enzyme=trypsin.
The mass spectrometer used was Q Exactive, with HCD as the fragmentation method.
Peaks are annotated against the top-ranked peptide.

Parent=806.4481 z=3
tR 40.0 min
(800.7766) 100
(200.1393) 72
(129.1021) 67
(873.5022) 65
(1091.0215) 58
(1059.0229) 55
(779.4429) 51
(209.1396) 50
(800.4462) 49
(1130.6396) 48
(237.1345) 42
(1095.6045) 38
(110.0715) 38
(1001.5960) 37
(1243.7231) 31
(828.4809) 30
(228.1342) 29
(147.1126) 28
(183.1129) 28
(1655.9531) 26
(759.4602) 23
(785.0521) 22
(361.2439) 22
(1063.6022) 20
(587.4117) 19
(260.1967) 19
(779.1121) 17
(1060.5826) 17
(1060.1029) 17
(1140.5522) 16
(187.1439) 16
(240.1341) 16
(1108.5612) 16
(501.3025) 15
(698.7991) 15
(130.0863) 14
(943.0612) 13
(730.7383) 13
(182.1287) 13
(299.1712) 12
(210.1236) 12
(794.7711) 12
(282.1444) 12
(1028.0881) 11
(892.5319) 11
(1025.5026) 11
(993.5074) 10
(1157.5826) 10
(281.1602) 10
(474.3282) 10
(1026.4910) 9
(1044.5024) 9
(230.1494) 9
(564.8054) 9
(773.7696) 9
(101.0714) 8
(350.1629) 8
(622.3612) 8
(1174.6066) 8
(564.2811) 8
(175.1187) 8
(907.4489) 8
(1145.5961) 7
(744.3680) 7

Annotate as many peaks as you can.
y1 +K = 147.11; y2 +L = 260.20; y3 +T = 361.24; y4 +L = 474.33; y5 +I = 587.41; y7 +GD = 759.46; y8 +N = 873.50; y9 +K = 1001.60; y9++ = 501.30; y10 +E = 1130.64; y11 +I = 1243.72; y11++ = 622.36; y15 = 1655.95; y15++ = 828.48; y16++ +K = 892.53; y17++ +T = 943.06; y20++ +ASM(ox) = 1095.60; y20+++ = 730.74; b2 +QV = 228.13; b3 +A = 299.17; b11 = 1174.61; y1-H2O = 129.10; y1-NH3 = 130.09; y20-CH4SO++ = 1063.60; b2-H2O = 210.12; b3-H2O = 281.16; b3-NH3 = 282.14; b7-H2O = 744.37; b10-NH3 = 1044.50; b11-NH3 = 1157.58; b17-NH3++ = 907.45; a1 = 101.07; a2 = 200.14; p-H2O+++ = 800.45; p-NH3+++ = 800.78; TK internal = 230.15

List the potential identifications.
{"QVASM(ox)TKPTTIIEKNGDILTLK": "very strong"}